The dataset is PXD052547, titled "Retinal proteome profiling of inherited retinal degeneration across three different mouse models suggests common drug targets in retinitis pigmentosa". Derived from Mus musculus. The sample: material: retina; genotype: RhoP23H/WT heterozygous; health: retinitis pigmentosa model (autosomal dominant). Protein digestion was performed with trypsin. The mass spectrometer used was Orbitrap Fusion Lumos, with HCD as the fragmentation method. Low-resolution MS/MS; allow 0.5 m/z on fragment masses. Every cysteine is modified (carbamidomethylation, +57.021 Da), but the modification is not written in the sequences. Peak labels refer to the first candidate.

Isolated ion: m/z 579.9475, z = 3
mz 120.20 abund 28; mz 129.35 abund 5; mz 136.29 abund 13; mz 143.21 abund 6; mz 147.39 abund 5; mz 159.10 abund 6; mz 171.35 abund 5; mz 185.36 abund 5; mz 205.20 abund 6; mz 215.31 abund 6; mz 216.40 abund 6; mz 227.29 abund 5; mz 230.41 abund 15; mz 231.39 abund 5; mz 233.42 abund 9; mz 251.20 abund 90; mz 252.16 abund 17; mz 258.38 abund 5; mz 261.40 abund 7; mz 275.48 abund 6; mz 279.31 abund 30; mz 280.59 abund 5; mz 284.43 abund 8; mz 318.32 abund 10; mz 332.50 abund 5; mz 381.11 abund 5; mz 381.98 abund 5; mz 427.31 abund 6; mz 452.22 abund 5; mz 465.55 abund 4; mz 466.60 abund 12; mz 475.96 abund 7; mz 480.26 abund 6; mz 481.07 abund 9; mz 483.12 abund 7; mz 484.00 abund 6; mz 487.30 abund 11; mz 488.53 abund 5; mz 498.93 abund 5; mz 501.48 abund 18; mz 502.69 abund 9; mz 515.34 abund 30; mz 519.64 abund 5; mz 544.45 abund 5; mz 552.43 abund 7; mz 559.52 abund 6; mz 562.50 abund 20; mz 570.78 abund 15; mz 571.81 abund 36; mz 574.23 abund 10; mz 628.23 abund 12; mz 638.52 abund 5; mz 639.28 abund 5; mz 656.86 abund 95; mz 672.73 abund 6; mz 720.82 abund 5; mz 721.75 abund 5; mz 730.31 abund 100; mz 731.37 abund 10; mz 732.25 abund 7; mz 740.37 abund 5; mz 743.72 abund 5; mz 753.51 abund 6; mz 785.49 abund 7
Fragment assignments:
m/z 501.48: y4
m/z 515.34: y8²⁺
m/z 571.81: y9²⁺ +L
m/z 628.23: y10²⁺ +L
m/z 656.86: y11²⁺ +G
m/z 730.31: y12²⁺ +F
m/z 487.30: y12³⁺
m/z 279.31: b2 +DY
m/z 251.20: a2 or y4²⁺
m/z 574.23: parent-H2O³⁺
m/z 120.20: imm(F)
m/z 136.29: imm(Y)
Likeliest peptide: DYFGLLFQ(deam)DHPEQK (0.85)
Monoisotopic mass: 1736.8046 Da
Intensity explained: 57%
Bonds covered: 6 of 13
Observed mass: 1736.821 Da